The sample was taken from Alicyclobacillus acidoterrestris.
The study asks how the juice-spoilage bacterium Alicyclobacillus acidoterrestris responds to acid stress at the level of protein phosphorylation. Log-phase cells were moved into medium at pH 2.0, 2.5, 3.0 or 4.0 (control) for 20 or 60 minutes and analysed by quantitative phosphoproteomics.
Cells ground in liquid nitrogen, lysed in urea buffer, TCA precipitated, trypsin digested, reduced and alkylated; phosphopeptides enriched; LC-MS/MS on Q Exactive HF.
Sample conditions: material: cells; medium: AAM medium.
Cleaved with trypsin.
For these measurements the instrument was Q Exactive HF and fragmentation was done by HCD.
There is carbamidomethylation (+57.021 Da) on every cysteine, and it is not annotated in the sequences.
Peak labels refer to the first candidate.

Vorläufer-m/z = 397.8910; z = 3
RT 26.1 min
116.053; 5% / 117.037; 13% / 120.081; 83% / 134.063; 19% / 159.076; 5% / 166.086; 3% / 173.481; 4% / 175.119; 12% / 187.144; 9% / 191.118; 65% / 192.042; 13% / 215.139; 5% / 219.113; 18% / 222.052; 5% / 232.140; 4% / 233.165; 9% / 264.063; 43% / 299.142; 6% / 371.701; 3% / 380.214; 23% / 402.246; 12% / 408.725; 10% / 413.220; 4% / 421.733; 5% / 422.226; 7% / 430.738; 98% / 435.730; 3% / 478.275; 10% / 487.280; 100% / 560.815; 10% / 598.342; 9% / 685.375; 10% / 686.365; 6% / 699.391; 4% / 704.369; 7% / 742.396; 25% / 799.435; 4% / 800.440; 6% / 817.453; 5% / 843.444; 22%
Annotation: 120.081 (Imm-F); 159.076 (internal TG); 175.119 (y1); 187.144 (internal IT-CO); 191.118 (a2); 215.139 (internal IT); 219.113 (b2); 232.140 (y2); 371.701 (y8-NH3^2); 380.214 (y8^2); 402.246 (y4); 421.733 (y9-H2O^2); 422.226 (y9-NH3^2); 430.738 (y9^2); 478.275 (y10-H2O^2); 487.280 (y10^2); 560.815 (y11^2); 598.342 (y6-NH3); 685.375 (y7-NH3); 742.396 (y8-NH3); 843.444 (y9-NH3)
Match: AFITGSGRGIGR, high, 99%
Chemical formula: C51H86N18O15
Theoretical neutral mass: 1190.6520 Da
Backbone bonds with an ion: 7 of 11
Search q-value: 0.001
Source protein: Enoyl-[acyl-carrier-protein] reductase [NADH] (K1I37_18445, T0C906)
Measured neutral mass: 1190.651 Da
Order not shown by the fragments: G5-R8, G9-I10